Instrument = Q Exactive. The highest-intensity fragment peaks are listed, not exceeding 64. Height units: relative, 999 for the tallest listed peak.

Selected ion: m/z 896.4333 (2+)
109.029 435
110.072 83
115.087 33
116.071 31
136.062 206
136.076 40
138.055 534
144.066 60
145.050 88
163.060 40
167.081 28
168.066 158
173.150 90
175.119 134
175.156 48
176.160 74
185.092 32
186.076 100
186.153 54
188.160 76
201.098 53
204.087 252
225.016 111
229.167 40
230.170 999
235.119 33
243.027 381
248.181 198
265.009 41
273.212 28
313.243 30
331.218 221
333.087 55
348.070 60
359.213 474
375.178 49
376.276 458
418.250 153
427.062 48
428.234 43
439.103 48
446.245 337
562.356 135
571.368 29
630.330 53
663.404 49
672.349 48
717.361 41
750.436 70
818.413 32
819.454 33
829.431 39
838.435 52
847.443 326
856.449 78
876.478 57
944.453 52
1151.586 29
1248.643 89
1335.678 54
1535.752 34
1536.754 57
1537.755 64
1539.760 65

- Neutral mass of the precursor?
  1790.852 Da [(m/z − 1.00728) × 2].

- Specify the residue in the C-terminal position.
  The residue is lysine (K).

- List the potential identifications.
  [TMT6plex]-ESPSSTGS[Phospho]STWK[TMT6plex]
How sure: 95%

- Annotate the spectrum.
  230.170 (intact tag) | 331.218 (a1) | 359.213 (b1) | 376.276 (y1) | 418.250 (a2) | 428.234 (b2-18) | 446.245 (b2) | 562.356 (y2) | 630.330 (b4) | 663.404 (y3) | 717.361 (b5) | 750.436 (y4) | 818.413 (b6) | 819.454 (y5-98) | 847.443 (prec-98^2) | 876.478 (y6-98) | 944.453 (b8-98) | 1151.586 (y9-98) | 1248.643 (y10-98) | 1335.678 (y11-98)

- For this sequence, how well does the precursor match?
  The calculated m/z is 896.4320, so the error is +1.5 ppm.